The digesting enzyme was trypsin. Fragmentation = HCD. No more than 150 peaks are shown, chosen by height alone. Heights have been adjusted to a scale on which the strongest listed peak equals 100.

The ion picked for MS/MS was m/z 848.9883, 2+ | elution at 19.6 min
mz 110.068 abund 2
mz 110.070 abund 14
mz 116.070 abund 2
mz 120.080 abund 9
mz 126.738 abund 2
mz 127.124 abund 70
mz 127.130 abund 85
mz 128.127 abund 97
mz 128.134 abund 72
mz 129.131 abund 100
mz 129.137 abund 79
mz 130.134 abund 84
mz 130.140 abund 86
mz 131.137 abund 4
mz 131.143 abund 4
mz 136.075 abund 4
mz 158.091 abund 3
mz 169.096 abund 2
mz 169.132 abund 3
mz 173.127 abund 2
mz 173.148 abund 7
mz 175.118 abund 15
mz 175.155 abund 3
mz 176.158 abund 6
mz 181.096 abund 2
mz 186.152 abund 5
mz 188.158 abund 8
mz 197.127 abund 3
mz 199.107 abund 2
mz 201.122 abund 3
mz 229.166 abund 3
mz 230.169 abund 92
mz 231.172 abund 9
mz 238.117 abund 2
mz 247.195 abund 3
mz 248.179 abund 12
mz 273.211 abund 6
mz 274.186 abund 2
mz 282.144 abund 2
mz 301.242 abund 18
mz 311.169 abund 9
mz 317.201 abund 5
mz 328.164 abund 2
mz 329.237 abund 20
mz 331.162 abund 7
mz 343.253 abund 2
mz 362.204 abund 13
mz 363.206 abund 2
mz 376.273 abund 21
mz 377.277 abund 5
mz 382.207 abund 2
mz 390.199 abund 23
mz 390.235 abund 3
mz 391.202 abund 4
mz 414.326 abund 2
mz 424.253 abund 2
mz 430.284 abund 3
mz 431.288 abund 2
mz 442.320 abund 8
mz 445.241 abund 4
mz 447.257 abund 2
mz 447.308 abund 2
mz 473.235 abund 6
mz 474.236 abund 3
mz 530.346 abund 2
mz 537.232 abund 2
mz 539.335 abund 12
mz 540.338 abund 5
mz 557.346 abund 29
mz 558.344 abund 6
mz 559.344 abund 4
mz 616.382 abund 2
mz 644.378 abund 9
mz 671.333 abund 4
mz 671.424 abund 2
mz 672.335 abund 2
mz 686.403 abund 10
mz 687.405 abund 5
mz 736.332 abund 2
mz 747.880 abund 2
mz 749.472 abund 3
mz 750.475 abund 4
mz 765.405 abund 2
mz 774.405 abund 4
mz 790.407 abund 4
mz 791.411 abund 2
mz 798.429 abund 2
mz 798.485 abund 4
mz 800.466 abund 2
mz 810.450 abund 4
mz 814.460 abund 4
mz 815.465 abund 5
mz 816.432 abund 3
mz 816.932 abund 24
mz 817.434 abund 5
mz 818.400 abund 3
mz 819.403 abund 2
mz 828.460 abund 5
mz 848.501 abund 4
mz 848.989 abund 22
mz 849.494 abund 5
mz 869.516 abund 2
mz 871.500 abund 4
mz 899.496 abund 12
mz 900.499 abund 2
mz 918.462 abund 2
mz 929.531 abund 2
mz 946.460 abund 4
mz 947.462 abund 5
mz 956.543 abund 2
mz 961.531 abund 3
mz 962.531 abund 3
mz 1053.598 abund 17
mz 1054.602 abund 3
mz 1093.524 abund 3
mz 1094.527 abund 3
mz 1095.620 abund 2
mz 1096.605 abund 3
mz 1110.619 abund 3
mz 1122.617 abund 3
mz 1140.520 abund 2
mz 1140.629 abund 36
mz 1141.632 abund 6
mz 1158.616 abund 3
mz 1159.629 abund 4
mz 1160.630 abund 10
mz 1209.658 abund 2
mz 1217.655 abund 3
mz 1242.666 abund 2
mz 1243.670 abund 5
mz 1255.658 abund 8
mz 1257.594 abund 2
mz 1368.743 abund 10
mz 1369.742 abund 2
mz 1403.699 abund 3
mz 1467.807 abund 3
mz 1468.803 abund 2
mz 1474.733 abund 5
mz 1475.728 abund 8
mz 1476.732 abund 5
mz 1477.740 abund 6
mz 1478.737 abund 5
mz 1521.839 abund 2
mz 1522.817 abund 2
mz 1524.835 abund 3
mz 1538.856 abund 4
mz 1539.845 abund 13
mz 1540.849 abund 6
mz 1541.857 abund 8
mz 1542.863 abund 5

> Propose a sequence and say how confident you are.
{"(+229.16)-VLDSPSAPVNLTVR": "confident, 99%"}

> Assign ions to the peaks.
y1 at 175.118; y2 at 274.186; y7 at 798.485; y8 at 869.516; y9 at 956.543; y10 at 1053.598; y11 at 1140.629; y12 at 1255.658; y13 at 1368.743; b1 at 329.237; b2 at 442.320; b3 at 557.346; b4 at 644.378; b6 at 828.460; b7 at 899.496; b9 at 1095.620; b10 at 1209.658; y1-NH3 at 158.091; y11-H2O at 1122.617; b3-H2O at 539.335; b6-H2O at 810.450; a1 at 301.242; a2 at 414.326; a4 at 616.382; a6 at 800.466; a7 at 871.500; p 2+ at 848.989; internal PVN at 311.169; internal APVN at 382.207; internal PVNL at 424.253; whole tag at 230.169; reporter ion at 127.124; reporter ion at 127.130; reporter ion at 128.127; reporter ion at 128.134; reporter ion at 129.131; reporter ion at 129.137; reporter ion at 130.134; reporter ion at 130.140; reporter ion at 131.137; reporter ion at 131.143; whole tag iso1 at 231.172; b3-H2O iso1 at 540.338; p 2+ iso1 at 849.494; b7 iso1 at 900.499; y10 iso1 at 1054.602; y11 iso1 at 1141.632; y13 iso1 at 1369.742